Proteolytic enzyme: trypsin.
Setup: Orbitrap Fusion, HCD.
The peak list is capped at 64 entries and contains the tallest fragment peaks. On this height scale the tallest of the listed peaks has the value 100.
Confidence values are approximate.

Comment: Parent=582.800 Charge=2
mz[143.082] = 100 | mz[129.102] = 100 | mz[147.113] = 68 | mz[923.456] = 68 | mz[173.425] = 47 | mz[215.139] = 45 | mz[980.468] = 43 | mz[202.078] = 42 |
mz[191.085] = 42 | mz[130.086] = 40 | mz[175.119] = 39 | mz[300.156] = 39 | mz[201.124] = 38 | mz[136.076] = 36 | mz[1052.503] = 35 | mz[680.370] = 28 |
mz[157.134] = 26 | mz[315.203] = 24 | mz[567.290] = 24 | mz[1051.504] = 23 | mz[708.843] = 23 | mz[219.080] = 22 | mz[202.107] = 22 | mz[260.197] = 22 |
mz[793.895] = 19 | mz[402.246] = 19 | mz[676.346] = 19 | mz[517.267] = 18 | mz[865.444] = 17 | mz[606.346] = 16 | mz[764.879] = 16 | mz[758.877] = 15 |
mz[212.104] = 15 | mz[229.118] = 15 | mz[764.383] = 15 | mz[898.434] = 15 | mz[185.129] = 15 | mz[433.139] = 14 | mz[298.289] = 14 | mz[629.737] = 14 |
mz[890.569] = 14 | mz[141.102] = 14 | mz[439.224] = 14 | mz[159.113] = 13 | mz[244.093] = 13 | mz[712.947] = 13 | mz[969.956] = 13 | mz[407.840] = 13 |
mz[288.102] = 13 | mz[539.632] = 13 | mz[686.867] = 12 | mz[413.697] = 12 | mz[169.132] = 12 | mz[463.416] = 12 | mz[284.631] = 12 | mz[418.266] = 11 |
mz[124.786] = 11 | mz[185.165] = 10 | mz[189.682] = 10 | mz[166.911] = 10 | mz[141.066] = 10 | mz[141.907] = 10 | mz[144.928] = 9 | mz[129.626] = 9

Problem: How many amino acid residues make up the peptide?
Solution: Residues: 11.

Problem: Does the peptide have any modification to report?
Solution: Negative.

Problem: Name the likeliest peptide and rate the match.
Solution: IADMQTSASLK
Match confidence: 99%

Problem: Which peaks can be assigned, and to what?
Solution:
y1-H2O: 129.102
y1-NH3: 130.086
y1: 147.113
a2: 157.134
b2: 185.129
y2: 260.197
b3: 300.156
y4: 418.266
y6: 606.346
y8: 865.444
y9: 980.468
y10: 1051.504

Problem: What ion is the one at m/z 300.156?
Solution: The ion observed at m/z 300.156 is b3. It represents the first 3 residues (IAD), charge 1+.

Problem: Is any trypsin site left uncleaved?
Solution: No missed sites.

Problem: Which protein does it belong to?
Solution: Titin isoform X1 (ttn.2, A0A1S3PNJ9, Salmo salar), residues 2113 to 2123.

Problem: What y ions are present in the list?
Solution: y1, y2, y4, y6, y8, y9 and y10.